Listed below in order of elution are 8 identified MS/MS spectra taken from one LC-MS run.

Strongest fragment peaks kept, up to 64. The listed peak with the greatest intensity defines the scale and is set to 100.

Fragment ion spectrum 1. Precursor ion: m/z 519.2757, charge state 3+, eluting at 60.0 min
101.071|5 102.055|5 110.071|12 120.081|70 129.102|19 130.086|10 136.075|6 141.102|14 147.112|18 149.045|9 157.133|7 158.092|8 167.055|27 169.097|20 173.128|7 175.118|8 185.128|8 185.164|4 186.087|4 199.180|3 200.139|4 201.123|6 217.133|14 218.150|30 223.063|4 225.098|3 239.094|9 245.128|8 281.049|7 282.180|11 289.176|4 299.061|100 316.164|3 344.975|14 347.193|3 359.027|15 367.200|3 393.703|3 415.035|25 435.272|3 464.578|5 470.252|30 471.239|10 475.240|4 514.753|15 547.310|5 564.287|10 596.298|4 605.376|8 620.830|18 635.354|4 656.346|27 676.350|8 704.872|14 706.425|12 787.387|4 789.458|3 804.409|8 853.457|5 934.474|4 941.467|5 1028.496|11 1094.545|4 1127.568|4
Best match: FPALVSHQESLEAK
Est. probability: 99%
Could also be: none found
Mass error: +0.7 ppm | Matched intensity: 59% | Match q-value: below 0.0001
Interpreted peaks: y1 at 147.112, y2 at 218.150, y3 at 347.193, y5 at 547.310, y6 at 676.350, y7 at 804.409, y8 at 941.467, y8(2+) at 471.239, y9 at 1028.496, y9(2+) at 514.753, y10 at 1127.568, y10(2+) at 564.287, y11(2+) at 620.830, y12(2+) at 656.346, y13(2+) at 704.872, y13(3+) at 470.252, b2 at 245.128, b3 at 316.164, y1-18 at 129.102, y1-17 at 130.086, y2-18 at 200.139, y2-17 at 201.123, y7-17 at 787.387, y7-18(2+) at 393.703, a2 at 217.133, int. PA-28 at 141.102, int. AL-28 at 157.133, int. PA at 169.097, int. AL at 185.128, int. SH at 225.098, int. PAL at 282.180, Q immonium at 101.071, E immonium at 102.055, H immonium at 110.071, F immonium at 120.081

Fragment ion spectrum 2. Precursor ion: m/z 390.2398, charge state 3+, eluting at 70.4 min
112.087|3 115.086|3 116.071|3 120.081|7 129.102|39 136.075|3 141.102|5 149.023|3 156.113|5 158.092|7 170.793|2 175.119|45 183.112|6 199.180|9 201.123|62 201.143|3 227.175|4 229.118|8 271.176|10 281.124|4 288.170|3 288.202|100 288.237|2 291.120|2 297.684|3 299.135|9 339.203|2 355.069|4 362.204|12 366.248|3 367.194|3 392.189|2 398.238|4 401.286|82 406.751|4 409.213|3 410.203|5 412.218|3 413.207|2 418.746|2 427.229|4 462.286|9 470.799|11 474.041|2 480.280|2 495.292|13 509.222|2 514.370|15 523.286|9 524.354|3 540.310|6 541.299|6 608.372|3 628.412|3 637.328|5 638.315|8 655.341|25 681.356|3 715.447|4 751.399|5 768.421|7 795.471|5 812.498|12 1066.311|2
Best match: DLKPSNLLLR
Est. probability: 99%
Could also be: none found
Mass error: +0.0 ppm | Matched intensity: 75% | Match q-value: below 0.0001
Interpreted peaks: y1 at 175.119, y2 at 288.202, y3 at 401.286, y4 at 514.370, y5 at 628.412, y6 at 715.447, y7 at 812.498, y7(2+) at 406.751, y8(2+) at 470.799, b2 at 229.118, b5 at 541.299, b6 at 655.341, b7 at 768.421, y1-17 at 158.092, y2-17 at 271.176, y7-17 at 795.471, y7-17(2+) at 398.238, y8-17(2+) at 462.286, b3-18 at 339.203, b5-18 at 523.286, b6-18 at 637.328, b6-17 at 638.315, b7-17 at 751.399, a2 at 201.123, int. LL-28 at 199.180, int. LL at 227.175, int. PSN-18 at 281.124, int. PSN at 299.135, int. PSNL at 412.218, int. KPSN at 427.229, R-17 immonium at 112.087

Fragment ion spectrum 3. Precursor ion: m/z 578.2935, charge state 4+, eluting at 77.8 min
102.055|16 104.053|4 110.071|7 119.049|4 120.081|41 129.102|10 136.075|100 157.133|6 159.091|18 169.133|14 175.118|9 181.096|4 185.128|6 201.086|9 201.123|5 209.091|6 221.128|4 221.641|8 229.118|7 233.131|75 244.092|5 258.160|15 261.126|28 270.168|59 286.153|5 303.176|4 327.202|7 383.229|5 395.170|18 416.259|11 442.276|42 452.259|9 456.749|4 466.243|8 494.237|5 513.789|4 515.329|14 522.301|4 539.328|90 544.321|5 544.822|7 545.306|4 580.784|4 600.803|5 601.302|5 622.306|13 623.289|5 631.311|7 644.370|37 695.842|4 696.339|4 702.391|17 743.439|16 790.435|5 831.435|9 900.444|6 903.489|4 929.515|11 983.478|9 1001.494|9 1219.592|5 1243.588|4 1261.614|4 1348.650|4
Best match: M(+15.99)IPTKPM(+15.99)TVETFAEYPPLGR
Est. probability: 90%
Could also be: none found
Mass error: +0.6 ppm | Matched intensity: 63% | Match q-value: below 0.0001
Interpreted peaks: y1 at 175.118, y4 at 442.276, y4(2+) at 221.641, y5 at 539.328, y5(2+) at 270.168, y6 at 702.391, y7 at 831.435, b2 at 261.126, b10(2+) at 580.784, b11 at 1261.614, b11(2+) at 631.311, y5-17 at 522.301, b11-18(2+) at 622.306, b12-18(2+) at 695.842, a2 at 233.131, int. AE at 201.086, int. TV at 201.123, int. VE at 229.118, int. PTK at 327.202, E immonium at 102.055, M immonium at 104.053, F immonium at 120.081, Y immonium at 136.075, b12-18(2+)+i at 696.339

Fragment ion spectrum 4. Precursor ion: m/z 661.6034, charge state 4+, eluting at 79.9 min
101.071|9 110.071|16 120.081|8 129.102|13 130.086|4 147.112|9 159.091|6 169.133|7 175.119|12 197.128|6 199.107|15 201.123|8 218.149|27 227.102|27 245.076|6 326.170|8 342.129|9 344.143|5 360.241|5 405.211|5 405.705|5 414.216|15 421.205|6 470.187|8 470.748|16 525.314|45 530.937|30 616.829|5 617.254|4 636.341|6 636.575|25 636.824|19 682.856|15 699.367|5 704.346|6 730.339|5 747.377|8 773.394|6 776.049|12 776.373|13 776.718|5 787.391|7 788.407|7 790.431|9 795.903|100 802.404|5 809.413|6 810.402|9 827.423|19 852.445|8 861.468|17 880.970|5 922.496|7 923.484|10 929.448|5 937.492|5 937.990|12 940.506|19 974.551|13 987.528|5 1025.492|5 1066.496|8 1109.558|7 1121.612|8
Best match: QKIDDVQLIPEDQFLAQHPGPVR
Est. probability: 99%
Could also be: none found
Mass error: +1.1 ppm | Matched intensity: 66% | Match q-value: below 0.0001
Interpreted peaks: y1 at 175.119, y5 at 525.314, y7 at 790.431, y8 at 861.468, y9 at 974.551, y10 at 1121.612, y12(2+) at 682.856, y13(2+) at 747.377, y14(2+) at 795.903, y14(3+) at 530.937, y15(2+) at 852.445, b6 at 699.367, b7 at 827.423, b7(2+) at 414.216, b8 at 940.506, y11-17(2+) at 616.829, y14-17(2+) at 787.391, b2-18(2+) at 120.081, b7-18 at 809.413, b7-17 at 810.402, b7-18(2+) at 405.211, b7-17(2+) at 405.705, b8-18 at 922.496, b8-17 at 923.484, a1 at 101.071, int. PV-28 at 169.133, int. PV at 197.128, int. PE-28 at 199.107, int. PE at 227.102, int. ED at 245.076, int. PED at 342.129, int. IDD at 344.143, int. PEDQ at 470.187, int. PEDQF at 617.254, int. PEDQFL at 730.339, H immonium at 110.071

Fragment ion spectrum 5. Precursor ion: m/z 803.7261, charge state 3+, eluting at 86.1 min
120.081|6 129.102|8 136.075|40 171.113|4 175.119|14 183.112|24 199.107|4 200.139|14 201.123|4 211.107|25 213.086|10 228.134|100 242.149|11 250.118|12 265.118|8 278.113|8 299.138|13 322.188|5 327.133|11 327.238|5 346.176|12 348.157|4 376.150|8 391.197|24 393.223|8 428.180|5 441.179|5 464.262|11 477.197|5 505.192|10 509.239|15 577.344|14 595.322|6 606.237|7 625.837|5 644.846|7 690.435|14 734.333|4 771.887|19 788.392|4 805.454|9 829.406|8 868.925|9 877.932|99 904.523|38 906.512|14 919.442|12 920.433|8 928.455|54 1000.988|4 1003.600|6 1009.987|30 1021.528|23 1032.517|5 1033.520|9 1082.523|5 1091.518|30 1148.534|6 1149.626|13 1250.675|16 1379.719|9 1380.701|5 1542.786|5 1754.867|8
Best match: LNYYTPDYETKDTDILAAFR
Est. probability: 99%
Could also be: none found
Mass error: +1.2 ppm | Matched intensity: 82% | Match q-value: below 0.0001
Interpreted peaks: y1 at 175.119, y2 at 322.188, y3 at 393.223, y4 at 464.262, y5 at 577.344, y6 at 690.435, y7 at 805.454, y8 at 906.512, y9 at 1021.528, y10 at 1149.626, y11 at 1250.675, y11(2+) at 625.837, y12 at 1379.719, y13 at 1542.786, y13(2+) at 771.887, y14(2+) at 829.406, y15 at 1754.867, y15(2+) at 877.932, y16(2+) at 928.455, y17(2+) at 1009.987, y18(2+) at 1091.518, y19(2+) at 1148.534, b2 at 228.134, b3 at 391.197, y15-18(2+) at 868.925, y16-18(2+) at 919.442, y17-18(2+) at 1000.988, y18-18(2+) at 1082.523, b2-17 at 211.107, a2 at 200.139, int. TP-28 at 171.113, int. TP at 199.107, int. PD at 213.086, int. NY-28 at 250.118, int. YT at 265.118, int. NY at 278.113, int. YY-28 at 299.138, int. YY at 327.133, int. PDY at 376.150, int. YYT at 428.180, int. NYY at 441.179, int. YTPD at 477.197, int. PDYE at 505.192, int. PDYET at 606.237, int. PDYETK at 734.333, F immonium at 120.081, Y immonium at 136.075

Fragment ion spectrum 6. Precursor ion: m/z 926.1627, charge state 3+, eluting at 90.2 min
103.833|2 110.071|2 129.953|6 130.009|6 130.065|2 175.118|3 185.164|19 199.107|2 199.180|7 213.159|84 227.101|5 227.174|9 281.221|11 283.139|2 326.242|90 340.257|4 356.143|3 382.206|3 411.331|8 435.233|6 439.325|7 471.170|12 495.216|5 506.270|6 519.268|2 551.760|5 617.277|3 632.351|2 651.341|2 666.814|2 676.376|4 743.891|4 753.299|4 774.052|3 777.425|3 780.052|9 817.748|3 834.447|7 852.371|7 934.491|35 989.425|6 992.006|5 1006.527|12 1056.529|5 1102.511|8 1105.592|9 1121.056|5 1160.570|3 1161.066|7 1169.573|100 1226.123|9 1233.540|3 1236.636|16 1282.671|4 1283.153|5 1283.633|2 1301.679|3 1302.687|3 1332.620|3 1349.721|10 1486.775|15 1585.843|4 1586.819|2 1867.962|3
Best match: VLLLPEEDPNAVHIMVATGTGIAPYR
Est. probability: 99%
Could also be: none found
Mass error: +1.2 ppm | Matched intensity: 83% | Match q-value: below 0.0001
Interpreted peaks: y1 at 175.118, y3 at 435.233, y4 at 506.270, y6 at 676.376, y7 at 777.425, y8 at 834.447, y11 at 1105.592, y12 at 1236.636, y13 at 1349.721, y14 at 1486.775, y14(2+) at 743.891, y15 at 1585.843, y18 at 1867.962, y18(2+) at 934.491, y19(2+) at 992.006, y20(2+) at 1056.529, y21(2+) at 1121.056, y22(2+) at 1169.573, y23(2+) at 1226.123, y23(3+) at 817.748, y24(2+) at 1282.671, b2 at 213.159, b3 at 326.242, b4 at 439.325, b25(2+) at 1301.679, y22-18(2+) at 1160.570, y22-17(2+) at 1161.066, a2 at 185.164, a4 at 411.331, int. PE-28 at 199.107, int. LL-28 at 199.180, int. PE at 227.101, int. LL at 227.174, int. PNA at 283.139, int. LLL at 340.257, int. PEE at 356.143, int. PNAV at 382.206, int. PEED at 471.170, int. PNAVH at 519.268, int. PNAVHI at 632.351, H immonium at 110.071

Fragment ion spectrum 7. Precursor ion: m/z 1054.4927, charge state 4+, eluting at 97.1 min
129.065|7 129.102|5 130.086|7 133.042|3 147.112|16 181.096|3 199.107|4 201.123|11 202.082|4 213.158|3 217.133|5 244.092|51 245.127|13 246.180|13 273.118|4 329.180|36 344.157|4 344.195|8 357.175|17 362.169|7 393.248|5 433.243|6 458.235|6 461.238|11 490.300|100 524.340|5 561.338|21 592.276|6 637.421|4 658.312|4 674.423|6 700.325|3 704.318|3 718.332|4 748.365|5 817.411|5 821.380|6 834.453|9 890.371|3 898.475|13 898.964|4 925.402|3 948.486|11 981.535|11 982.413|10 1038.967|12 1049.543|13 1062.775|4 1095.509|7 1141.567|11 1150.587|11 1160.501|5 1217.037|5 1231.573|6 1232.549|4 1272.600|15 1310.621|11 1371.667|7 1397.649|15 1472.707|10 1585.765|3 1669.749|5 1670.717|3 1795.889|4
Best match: GADIPTYVMGVNEGDYSHEVANIISNASC(+57.02)TTNC(+57.02)LAPFVK
Est. probability: 99%
Could also be: none found
Mass error: +0.5 ppm | Matched intensity: 73% | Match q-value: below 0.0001 | From protein: Glyceraldehyde-3-phosphate dehydrogenase (AXG93_812s1060, A0A176VZ06) | Protein positions: 217-255
Interpreted peaks: y1 at 147.112, y2 at 246.180, y3 at 393.248, y4 at 490.300, y5 at 561.338, y6 at 674.423, y7 at 834.453, y8 at 948.486, y9 at 1049.543, y10 at 1150.587, y11 at 1310.621, y12 at 1397.649, y15 at 1669.749, b2 at 129.065, b3 at 244.092, b4 at 357.175, b7 at 718.332, b8 at 817.411, b22(2+) at 1160.501, b23(2+) at 1217.037, y1-18 at 129.102, y1-17 at 130.086, b7-18 at 700.325, a4 at 329.180, int. PT-18 at 181.096, int. PT at 199.107, int. IS at 201.123, int. SN at 202.082, int. PF-28 at 217.133, int. PF at 245.127, int. SNA at 273.118, int. PTY-18 at 344.157, int. PFV at 344.195, int. PTY at 362.169, int. PTYV at 461.238, int. PTYVM at 592.276, C(cam) immonium at 133.042

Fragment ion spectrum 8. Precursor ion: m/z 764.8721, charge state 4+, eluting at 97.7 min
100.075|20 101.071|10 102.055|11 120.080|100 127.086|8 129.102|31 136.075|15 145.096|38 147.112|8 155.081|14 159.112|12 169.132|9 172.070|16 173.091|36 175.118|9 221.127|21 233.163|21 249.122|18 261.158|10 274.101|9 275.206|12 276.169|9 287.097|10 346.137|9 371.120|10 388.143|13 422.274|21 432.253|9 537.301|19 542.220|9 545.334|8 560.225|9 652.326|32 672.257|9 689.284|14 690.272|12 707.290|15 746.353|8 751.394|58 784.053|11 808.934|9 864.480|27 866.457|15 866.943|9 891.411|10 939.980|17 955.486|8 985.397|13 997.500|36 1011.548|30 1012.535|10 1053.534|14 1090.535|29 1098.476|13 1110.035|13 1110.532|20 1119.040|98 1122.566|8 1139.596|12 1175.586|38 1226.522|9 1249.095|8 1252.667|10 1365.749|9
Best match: ATNGDTFLGGEDFDNHLLQFLVDDFKK
Est. probability: 99%
Could also be: none found
Mass error: +1.0 ppm | Matched intensity: 83% | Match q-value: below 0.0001 | From protein: Uncharacterized protein (AXG93_1962s1700, A0A176WF98) | Protein positions: 278-304
Interpreted peaks: y1 at 147.112, y2 at 275.206, y3 at 422.274, y4 at 537.301, y5 at 652.326, y6 at 751.394, y7 at 864.480, y8 at 1011.548, y9 at 1139.596, y10 at 1252.667, y11 at 1365.749, y13(2+) at 808.934, y14(2+) at 866.457, y15(2+) at 939.980, y16(2+) at 997.500, y18(2+) at 1090.535, y19(2+) at 1119.040, y19(3+) at 746.353, y20(2+) at 1175.586, y20(3+) at 784.053, y21(2+) at 1249.095, b2 at 173.091, b6 at 560.225, b7 at 707.290, y1-18 at 129.102, y9-17 at 1122.566, y19-18(2+) at 1110.035, y19-17(2+) at 1110.532, b2-18 at 155.081, b6-18 at 542.220, b7-18 at 689.284, b7-17 at 690.272, a2 at 145.096, int. NG at 172.070, int. TF-28 at 221.127, int. FL-28 at 233.163, int. TF at 249.122, int. FL at 261.158, int. GDT at 274.101, int. FK at 276.169, int. NGD at 287.097, int. TNGD at 388.143, Q immonium at 101.071, E immonium at 102.055, F immonium at 120.080

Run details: This sample is of Marchantia polymorpha origin. Sample conditions: run type: fraction series; material: thallus with rhizoids; pooled conditions: Tak-1, Tak-2, Mpfer-1, Mpmri-1; extract: strong cation exchange fractionation; fraction: SCX fraction 8. Proteolysis was carried out with trypsin. Measured on Q Exactive Plus (HCD).